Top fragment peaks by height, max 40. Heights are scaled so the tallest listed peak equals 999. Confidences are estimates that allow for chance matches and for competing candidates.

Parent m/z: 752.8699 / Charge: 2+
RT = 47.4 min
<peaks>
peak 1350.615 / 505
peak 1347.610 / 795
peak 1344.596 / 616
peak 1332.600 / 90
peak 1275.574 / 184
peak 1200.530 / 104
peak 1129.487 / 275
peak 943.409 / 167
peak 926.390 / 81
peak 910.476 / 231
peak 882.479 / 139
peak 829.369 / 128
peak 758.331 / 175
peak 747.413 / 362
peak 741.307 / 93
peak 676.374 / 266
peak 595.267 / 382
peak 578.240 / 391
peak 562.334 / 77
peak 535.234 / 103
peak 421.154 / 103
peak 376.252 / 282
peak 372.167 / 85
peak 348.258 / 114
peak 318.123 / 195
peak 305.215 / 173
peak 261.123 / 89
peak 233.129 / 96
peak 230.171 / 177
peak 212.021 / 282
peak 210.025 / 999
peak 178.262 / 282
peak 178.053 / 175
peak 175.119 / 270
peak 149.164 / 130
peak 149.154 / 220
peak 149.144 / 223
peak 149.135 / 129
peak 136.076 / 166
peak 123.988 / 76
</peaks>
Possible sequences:
  [TMTpro]-AWNAYPYC[Carbamidomethyl]R 99%
Matched intensity: 45%
Precursor neutral mass: 1503.725 Da
Order taken from the database: P6-C8
Peak identities: {"imm Y": 136.076, "y1": 175.119, "cleaved tag": 305.215, "y2-NH3": 318.123, "a1": 348.258, "internal WNA": 372.167, "b1": 376.252, "internal PYC[Carbamidomethyl]": 421.154, "internal WNAY": 535.234, "b2": 562.334, "y4-NH3": 578.240, "y4": 595.267, "b3": 676.374, "y5-NH3": 741.307, "b4": 747.413, "y5": 758.331, "y6": 829.369, "a5": 882.479, "b5": 910.476, "y7-NH3": 926.390, "y7": 943.409, "y8": 1129.487}

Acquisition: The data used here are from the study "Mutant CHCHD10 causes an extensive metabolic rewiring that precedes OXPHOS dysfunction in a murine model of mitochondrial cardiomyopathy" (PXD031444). The sample is from Mus musculus. The sample: material: heart. Proteins were cut into peptides with trypsin. Tandem mass spectra were obtained on Orbitrap Fusion Lumos by means of HCD fragmentation.